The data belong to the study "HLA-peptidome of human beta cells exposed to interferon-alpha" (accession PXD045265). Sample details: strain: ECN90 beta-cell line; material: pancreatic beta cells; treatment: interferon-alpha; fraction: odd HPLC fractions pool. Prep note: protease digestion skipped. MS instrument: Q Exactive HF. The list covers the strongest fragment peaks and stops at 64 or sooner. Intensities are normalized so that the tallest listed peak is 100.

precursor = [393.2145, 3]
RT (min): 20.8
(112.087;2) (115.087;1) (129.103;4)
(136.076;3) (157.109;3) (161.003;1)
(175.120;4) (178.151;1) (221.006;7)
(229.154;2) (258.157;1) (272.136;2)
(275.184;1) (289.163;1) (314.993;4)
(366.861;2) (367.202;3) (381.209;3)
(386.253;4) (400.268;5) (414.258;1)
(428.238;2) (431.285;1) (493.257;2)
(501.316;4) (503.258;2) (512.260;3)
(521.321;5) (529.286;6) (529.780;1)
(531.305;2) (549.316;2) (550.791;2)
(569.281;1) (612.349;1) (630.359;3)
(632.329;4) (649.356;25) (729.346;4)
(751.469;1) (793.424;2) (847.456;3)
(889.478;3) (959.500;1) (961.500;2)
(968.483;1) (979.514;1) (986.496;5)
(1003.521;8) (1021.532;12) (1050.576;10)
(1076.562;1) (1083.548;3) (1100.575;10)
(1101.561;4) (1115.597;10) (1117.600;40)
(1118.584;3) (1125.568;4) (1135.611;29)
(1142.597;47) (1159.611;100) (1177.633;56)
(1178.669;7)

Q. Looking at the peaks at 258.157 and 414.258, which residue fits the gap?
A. Gap: 156.101 | Match: arginine (R) | Residue mass: 156.101

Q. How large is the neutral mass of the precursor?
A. The m/z less the proton mass (1.00728), all multiplied by 3, is 1176.622 Da.

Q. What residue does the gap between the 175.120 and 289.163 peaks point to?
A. The observed gap, 114.043, agrees with the residue mass of asparagine (N), 114.043.

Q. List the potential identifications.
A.
  RTRDGFRNR, firm

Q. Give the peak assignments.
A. 175.120 y1 | 289.163 y2 | 649.356 y5 | 1021.532 y8 | 258.157 b2 | 414.258 b3 | 529.286 b4 | 889.478 b7 | 1003.521 b8 | 157.109 y1-H2O | 272.136 y2-NH3 | 428.238 y3-NH3 | 632.329 y5-NH3 | 512.260 b4-NH3 | 569.281 b5-NH3 | 986.496 b8-NH3 | 493.257 b8-H2O(2+) | 1177.633 precursor | 112.087 imm R-NH3

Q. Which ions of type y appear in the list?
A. y1, y2, y5 and y8.

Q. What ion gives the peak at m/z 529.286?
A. The peak at m/z 529.286 belongs to b4, i.e. the first 4 residues (RTRD), charge 1+.

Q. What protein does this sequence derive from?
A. Eukaryotic translation initiation factor 4E transporter (EIF4ENIF1, Q9NRA8), residues 655 to 663.